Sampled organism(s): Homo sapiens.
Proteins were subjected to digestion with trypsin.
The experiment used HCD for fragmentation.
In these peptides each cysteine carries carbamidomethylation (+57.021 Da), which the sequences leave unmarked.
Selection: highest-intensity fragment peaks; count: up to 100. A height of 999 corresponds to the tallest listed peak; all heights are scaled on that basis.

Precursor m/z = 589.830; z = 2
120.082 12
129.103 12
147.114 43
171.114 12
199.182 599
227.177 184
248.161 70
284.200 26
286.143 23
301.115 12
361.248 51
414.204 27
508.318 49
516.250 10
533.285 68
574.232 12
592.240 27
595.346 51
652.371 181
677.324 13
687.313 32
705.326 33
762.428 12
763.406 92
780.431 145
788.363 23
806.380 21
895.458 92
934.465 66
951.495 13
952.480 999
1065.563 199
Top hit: ILGN[Deamidated]QGSFLTK [confident]
Molecular formula: C53H87N13O17; Bond coverage: 10 of 10; Order not fixed by the main ion series: none
Peak annotations: imm(F) (120.082), y1-H2O (129.103), y1 (147.114), int(LG) (171.114), a2 (199.182), b2 (227.177), y2 (248.161), b3 (284.200), int(LGN[Deamidated]) (286.143), int(GN[Deamidated]Q) (301.115), y3 (361.248), int(LGN[Deamidated]Q) (414.204), y4 (508.318), y10²⁺ (533.285), y5 (595.346), y6 (652.371), y7-NH3 (763.406), y7 (780.431), y8 (895.458), y9-H2O (934.465), y9 (952.480), y10 (1065.563)